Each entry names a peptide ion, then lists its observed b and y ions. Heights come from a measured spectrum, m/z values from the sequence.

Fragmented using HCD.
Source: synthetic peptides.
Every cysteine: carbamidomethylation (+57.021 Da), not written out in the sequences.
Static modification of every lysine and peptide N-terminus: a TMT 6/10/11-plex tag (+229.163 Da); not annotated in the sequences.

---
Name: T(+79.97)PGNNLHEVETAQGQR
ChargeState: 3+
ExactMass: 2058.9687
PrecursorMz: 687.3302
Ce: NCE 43
mzs: [175.12,303.18,360.20,411.18,488.26,508.24,522.25,559.29,565.26,577.78,586.77,636.30,660.34,679.30,789.38,793.34,888.45,906.43,1017.50,1154.55]
intensities: [799,60,180,999,120,80,70,240,150,70,80,70,539,210,529,340,739,180,599,270]
label: ["y1","y2","y3","b1","y4","b2","b7++","y5","b3","y10++","b8++","b9++","y6","b4","y7","b5","y8","b6","y9","y10"]

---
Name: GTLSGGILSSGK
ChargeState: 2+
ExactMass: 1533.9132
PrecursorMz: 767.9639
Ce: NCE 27
mzs: [287.19,376.28,388.24,433.30,501.32,520.33,588.36,607.36,645.38,702.40,720.45,815.48,833.53,890.55,928.57,947.57,1015.60,1034.60,1102.63,1147.69,1159.65,1248.74]
intensities: [270,320,579,480,769,569,519,999,360,400,999,799,160,290,639,599,310,659,160,220,90,150]
label: ["b1","y1","b2","y2","b3","y3","b4","y4","b5","b6","y5","b7","y6","y7","b8","y8","b9","y9","b10","y10","b11","y11"]

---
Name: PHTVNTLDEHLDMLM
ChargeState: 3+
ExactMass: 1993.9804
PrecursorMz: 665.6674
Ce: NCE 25
mzs: [150.06,232.64,263.14,283.17,332.70,389.72,440.25,464.28,554.30,565.33,664.40,687.35,743.90,801.41,866.93,923.47,1003.42,1331.60]
intensities: [549,20,230,160,150,160,170,50,70,60,80,130,110,999,969,410,50,40]
label: ["y1","b2++","y2","b3++","b4++","b5++","b6++","b2","b8++","b3","b4","b10++","b11++","b12++","b13++","b14++","y8","y11"]

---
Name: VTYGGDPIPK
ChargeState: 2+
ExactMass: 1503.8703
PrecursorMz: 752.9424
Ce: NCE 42
mzs: [329.24,376.28,430.29,473.33,586.41,593.35,650.37,683.47,707.39,822.42,919.47,1032.56]
intensities: [300,130,170,999,20,50,40,100,40,250,30,20]
label: ["b1","y1","b2","y2","y3","b3","b4","y4","b5","b6","b7","b8"]

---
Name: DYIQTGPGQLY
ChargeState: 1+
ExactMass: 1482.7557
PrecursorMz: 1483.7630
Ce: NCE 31
mzs: [345.20,508.26,577.30,621.34,634.32,735.37,749.40,850.45,907.47,1004.53,1061.55,1189.61,1302.69]
intensities: [250,549,140,649,80,40,999,649,549,40,170,470,200]
label: ["b1","b2","y5","b3","y6","y7","b4","b5","b6","b7","b8","b9","b10"]